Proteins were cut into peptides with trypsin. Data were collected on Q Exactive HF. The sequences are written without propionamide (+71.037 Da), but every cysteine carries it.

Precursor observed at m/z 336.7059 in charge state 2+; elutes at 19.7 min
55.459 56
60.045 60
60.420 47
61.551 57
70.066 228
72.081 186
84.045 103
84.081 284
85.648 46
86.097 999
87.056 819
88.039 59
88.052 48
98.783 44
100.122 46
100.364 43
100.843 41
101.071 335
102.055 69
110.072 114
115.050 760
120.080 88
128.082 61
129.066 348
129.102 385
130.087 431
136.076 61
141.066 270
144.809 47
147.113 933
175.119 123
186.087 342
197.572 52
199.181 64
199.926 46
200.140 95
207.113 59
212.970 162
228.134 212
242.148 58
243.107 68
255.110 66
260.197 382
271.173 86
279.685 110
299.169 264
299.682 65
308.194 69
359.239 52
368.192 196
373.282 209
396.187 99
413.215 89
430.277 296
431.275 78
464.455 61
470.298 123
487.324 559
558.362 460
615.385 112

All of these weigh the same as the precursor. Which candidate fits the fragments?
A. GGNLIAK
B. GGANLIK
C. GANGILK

Option B: GGANLIK.

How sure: 0.99
Identified fragments:
imm. K-NH3 84.08
imm. L/I 86.10
a2 87.06
int GA-CO 101.07
b2 115.05
int GA 129.07
y1-H2O 129.10
y1-NH3 130.09
y1 147.11
b3 186.09
int NL-CO 200.14
int NL 228.13
int GAN 243.11
y2 260.20
y5-NH3(2+) 271.17
y5(2+) 279.69
y6-NH3(2+) 299.68
y6(2+) 308.19
y3 373.28
b5-NH3 396.19
b5 413.22
y4-NH3 470.30
y4 487.32
y5 558.36
y6 615.39